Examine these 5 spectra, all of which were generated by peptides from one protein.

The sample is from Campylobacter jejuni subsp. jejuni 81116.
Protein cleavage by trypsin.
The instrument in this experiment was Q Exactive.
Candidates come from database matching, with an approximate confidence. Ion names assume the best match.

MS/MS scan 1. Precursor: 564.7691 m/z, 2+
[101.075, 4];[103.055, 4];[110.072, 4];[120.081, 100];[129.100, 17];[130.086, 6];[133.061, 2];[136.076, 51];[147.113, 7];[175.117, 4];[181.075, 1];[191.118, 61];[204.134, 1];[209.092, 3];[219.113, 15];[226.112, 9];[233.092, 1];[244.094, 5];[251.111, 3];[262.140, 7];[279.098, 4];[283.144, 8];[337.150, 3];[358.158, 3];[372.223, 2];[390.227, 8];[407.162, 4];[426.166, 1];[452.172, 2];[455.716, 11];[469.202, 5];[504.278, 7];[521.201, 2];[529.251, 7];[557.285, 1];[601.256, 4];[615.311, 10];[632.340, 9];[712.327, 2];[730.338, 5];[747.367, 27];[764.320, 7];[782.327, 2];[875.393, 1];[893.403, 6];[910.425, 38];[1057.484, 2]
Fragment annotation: y1 +K = 147.113 | y2 +D = 262.140 | y4 +NK = 504.278 | y5 +Q = 632.340 | y6 +D = 747.367 | y7 +Y = 910.425 | y7(2+) = 455.716 | y8(2+) +F = 529.251 | b2 +AF = 219.113 | y1-NH3 = 130.086 | y3-H2O = 372.223 | y5-NH3 = 615.311 | y6-NH3 = 730.338 | y7-NH3 = 893.403 | a2 = 191.118 | int. DQ = 244.094 | int. YD = 279.098 | int. FYD = 426.166 | int. YDQN = 521.201 | immonium F = 120.081 | immonium Y = 136.076
Best match: AFYDQNKDK [confident, 99%]

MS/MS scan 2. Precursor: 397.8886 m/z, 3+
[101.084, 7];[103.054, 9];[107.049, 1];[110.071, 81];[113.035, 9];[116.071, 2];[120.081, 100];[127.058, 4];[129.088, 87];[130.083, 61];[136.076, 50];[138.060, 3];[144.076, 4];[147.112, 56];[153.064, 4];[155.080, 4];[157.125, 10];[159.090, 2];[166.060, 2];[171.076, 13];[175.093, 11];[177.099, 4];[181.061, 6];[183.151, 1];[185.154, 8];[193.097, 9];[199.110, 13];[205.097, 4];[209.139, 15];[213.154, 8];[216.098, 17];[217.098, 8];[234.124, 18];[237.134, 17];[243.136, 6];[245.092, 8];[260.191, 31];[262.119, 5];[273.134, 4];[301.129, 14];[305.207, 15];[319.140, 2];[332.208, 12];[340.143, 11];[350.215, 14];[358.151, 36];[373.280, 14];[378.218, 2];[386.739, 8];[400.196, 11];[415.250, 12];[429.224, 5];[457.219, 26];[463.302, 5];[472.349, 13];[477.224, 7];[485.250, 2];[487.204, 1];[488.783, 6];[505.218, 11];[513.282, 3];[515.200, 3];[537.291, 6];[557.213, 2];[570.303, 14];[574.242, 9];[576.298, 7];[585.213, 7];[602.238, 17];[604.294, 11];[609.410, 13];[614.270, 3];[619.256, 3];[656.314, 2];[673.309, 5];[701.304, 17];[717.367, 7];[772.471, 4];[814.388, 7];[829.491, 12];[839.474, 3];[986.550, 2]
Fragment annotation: y1 +K = 147.112 | y3 +IL = 373.280 | y4 +V = 472.349 | y5 +H = 609.410 | y5(2+) = 305.207 | y6 +Y = 772.471 | y6(2+) = 386.739 | y7 +G = 829.491 | y7(2+) = 415.250 | y8(2+) +F = 488.783 | b2 +TN = 216.098 | y9-NH3(2+) = 537.291 | int. NFG = 319.140 | int. GYH = 358.151 | int. YHV = 400.196 | int. GYHV = 457.219 | int. HVIL = 463.302 | int. FGYH = 505.218 | int. YHVI = 513.282 | immonium H = 110.071 | immonium F = 120.081 | immonium Y = 136.076
Best match: TNFGYHVILK [confident, 99%]

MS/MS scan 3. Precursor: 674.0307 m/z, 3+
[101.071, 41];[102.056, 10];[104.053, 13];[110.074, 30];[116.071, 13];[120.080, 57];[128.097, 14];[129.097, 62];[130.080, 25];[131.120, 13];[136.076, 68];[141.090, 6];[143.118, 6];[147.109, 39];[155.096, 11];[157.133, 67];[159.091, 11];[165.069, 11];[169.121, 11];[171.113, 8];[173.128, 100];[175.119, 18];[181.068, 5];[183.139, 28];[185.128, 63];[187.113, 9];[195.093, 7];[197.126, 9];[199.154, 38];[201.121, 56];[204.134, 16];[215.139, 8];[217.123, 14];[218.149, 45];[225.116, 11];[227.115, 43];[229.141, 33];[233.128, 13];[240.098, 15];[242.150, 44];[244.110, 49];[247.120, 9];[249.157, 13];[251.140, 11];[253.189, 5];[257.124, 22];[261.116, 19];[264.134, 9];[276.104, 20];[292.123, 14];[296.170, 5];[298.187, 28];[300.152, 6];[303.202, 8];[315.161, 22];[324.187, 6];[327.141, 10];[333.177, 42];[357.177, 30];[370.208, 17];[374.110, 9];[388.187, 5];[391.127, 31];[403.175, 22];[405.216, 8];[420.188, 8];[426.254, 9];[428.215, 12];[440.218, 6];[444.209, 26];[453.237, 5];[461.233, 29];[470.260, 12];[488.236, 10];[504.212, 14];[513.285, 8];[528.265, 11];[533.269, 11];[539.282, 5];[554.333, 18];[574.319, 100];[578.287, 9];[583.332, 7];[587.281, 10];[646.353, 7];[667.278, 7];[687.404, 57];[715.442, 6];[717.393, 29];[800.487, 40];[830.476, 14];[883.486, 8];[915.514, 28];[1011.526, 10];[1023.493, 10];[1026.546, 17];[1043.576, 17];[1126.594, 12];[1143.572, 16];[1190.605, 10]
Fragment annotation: y2 +AK = 218.149 | y3 +D = 333.177 | y4 +Q = 461.233 | y5 +L = 574.319 | y6 +I = 687.404 | y7 +L = 800.487 | y8 +D = 915.514 | y9 +Q = 1043.576 | y10 +M[Oxidation] = 1190.605 | b2 +AL = 185.128 | b5 +IQQ = 554.333 | b6 +Y = 717.393 | b7 +I = 830.476 | y2-NH3 = 201.121 | y4-NH3 = 444.209 | y9-NH3 = 1026.546 | y9-H2O(2+) = 513.285 | a2 = 157.133 | int. QDL = 357.177 | int. IQQ = 370.208 | int. M[Oxidation]QD = 391.127 | int. QYI = 405.216 | int. QQY = 420.188 | int. LQDA = 428.215 | int. QDLI = 470.260 | int. IM[Oxidation]QD = 504.212 | int. IQQY = 533.269 | immonium Q = 101.071 | immonium M = 104.053 | immonium Y = 136.076
Best match: ALIQQYIM[Oxidation]QDLILQDAK [fairly confident, 85%]; else ALLQQYIM[Oxidation]QDLILQDAK [doubtful, 10%]
I/L variants: identical fragment masses.

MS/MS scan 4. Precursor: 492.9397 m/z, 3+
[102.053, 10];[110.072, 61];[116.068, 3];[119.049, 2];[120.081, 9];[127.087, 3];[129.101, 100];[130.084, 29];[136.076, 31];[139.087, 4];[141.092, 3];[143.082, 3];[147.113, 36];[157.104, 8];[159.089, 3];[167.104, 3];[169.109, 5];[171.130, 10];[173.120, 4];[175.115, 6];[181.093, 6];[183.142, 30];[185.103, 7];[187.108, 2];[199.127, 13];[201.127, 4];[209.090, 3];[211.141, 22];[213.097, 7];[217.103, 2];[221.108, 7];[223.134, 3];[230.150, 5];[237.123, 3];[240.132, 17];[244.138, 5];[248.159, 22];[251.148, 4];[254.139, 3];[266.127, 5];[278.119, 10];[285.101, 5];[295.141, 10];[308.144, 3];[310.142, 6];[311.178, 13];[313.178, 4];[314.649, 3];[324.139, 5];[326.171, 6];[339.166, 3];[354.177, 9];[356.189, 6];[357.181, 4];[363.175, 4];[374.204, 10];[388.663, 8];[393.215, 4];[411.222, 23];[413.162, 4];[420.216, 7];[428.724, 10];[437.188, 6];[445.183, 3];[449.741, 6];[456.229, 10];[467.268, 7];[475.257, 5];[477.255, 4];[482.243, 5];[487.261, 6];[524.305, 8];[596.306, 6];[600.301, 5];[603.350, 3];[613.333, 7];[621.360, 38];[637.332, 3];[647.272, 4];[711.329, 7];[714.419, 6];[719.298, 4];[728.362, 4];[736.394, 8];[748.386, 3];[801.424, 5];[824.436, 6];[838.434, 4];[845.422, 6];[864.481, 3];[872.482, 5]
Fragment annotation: y1 +K = 147.113 | y2 +T = 248.159 | y3 +Y = 411.222 | y4 +L = 524.305 | y5 +P = 621.360 | y5(2+) = 311.178 | y6 +D = 736.394 | y7 +K = 864.481 | b5 = 613.333 | b7(2+) +KD = 428.724 | b8(2+) +P = 477.255 | y1-H2O = 129.101 | y2-H2O = 230.150 | y2-NH3(2+) = 116.068 | y3-H2O = 393.215 | y5-H2O = 603.350 | b2-NH3 = 240.132 | b2-H2O(2+) = 120.081 | b3-NH3 = 354.177 | b4-NH3 = 467.268 | b5-NH3 = 596.306 | b7-H2O = 838.434 | b7-NH3(2+) = 420.216 | p-NH3(3+) = 487.261 | int. DPL = 326.171 | int. QNL = 356.189 | int. PLYT = 475.257 | immonium Y = 136.076
Best match: KQNLEKDPLYTK [confident, 99%]

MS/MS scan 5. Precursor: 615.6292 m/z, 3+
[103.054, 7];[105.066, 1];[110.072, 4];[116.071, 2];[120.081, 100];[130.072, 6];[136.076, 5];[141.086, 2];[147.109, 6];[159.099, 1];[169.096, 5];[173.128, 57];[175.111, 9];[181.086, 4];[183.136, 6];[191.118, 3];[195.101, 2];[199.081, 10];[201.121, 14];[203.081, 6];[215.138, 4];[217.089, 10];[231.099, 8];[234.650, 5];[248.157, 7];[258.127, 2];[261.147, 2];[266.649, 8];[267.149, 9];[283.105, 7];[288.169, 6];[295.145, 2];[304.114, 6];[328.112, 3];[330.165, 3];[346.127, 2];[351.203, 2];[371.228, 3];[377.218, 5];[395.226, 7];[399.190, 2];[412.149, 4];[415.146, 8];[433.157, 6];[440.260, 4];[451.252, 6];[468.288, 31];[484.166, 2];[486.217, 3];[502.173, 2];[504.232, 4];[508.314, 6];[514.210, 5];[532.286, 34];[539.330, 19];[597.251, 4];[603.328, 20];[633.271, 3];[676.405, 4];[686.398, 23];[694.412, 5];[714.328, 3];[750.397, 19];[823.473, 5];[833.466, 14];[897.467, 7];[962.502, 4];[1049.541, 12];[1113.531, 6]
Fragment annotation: y4 = 532.286 | y4(2+) = 266.649 | y5 +A = 603.328 | y6 +F = 750.397 | y7 +F = 897.467 | y9 +SE = 1113.531 | b2 +SI = 201.121 | b5 +SDT = 504.232 | b6 +E = 633.271 | y4-CH4SO(2+) = 234.650 | y5-CH4SO = 539.330 | y6-CH4SO = 686.398 | y7-CH4SO = 833.466 | y9-CH4SO = 1049.541 | b5-H2O = 486.217 | b7-H2O = 714.328 | a2 = 173.128 | int. AP = 169.096 | int. TE = 231.099 | int. FF-CO = 267.149 | int. FF = 295.145 | int. SDT = 304.114 | int. DTE-H2O = 328.112 | int. TEV = 330.165 | int. DTE = 346.127 | int. SDTE = 433.157 | immonium F = 120.081
Best match: SISDTEVSEFFAPM[Oxidation]LR [confident, 99%]

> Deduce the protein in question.
Putative peptidyl-prolyl cis-trans isomerase Cbf2 (cbf2, Q0PAS1).

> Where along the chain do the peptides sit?
SISDTEVSEFFAPMLR (31-46), ALIQQYIMQDLILQDAK (60-76), KQNLEKDPLYTK (77-88), AFYDQNKDK (119-127), TNFGYHVILK (217-226).

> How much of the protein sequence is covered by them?
In residues: 64 of 273, or 23%.